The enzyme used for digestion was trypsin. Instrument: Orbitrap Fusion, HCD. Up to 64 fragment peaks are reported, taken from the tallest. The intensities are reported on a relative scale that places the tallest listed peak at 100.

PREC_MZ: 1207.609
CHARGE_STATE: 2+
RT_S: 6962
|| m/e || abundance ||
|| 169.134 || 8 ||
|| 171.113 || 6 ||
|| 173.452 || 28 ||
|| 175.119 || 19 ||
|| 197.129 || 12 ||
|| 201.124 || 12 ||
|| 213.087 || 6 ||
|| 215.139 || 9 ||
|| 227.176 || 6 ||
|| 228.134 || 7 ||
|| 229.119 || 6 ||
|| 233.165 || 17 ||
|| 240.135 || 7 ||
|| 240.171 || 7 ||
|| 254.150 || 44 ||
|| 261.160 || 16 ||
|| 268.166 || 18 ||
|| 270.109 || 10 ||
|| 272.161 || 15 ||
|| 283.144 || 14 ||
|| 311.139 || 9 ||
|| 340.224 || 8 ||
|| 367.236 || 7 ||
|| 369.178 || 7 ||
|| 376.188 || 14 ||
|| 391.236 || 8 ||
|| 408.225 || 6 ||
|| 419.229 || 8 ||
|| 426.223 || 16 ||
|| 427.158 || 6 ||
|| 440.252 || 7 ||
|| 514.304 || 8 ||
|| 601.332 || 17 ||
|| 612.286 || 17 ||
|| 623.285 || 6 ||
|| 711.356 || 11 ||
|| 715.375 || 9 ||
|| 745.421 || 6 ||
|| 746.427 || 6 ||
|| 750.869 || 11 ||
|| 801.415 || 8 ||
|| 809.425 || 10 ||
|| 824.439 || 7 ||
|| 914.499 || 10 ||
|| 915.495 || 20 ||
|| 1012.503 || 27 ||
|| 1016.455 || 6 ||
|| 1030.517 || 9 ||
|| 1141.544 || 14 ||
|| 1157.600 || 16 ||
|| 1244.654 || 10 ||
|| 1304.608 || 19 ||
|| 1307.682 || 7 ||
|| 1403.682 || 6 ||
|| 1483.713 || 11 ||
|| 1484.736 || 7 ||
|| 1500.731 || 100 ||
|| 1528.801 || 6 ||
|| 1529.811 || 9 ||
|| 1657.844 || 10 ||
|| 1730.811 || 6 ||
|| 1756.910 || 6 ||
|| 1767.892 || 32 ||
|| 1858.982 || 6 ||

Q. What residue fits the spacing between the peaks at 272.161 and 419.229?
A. The gap is 147.068, which matches phenylalanine (F), residue mass 147.068.

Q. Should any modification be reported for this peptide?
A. No, none.

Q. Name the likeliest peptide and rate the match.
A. GTLFLDPGIPVYEGMIVGEHNR
Probability correct: 0.99

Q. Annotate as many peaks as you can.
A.
169.134,PV-CO internal
171.113,GI internal
175.119,y1
197.129,PV internal
201.124,LD-CO internal
213.087,DP internal
215.139,TL internal
229.119,LD internal
233.165,LF-CO internal
254.150,b3-H2O
261.160,LF internal
268.166,PGI internal
270.109,DPG internal
272.161,b3
367.236,GIPV internal
376.188,FLD internal
391.236,a4
419.229,b4
426.223,y3
514.304,b5-H2O
612.286,y5
711.356,y6
750.869,y13 2+
801.415,b8
824.439,y7
914.499,b9
1012.503,y9
1141.544,y10
1304.608,y11
1403.682,y12
1483.713,y13-NH3
1500.731,y13
1767.892,y16

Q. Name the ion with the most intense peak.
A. Assignment for m/z 1500.731: y13, i.e. the last 13 residues (PVYEGMIVGEHNR), charge 1+.

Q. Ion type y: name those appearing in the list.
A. y1, y3, y5, y6, y7, y9, y10, y11, y12, y13 and y16.

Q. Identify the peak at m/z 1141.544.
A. Identity of m/z 1141.544: y10 - the last 10 residues (EGMIVGEHNR), charge 1+.

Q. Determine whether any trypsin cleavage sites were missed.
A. None present.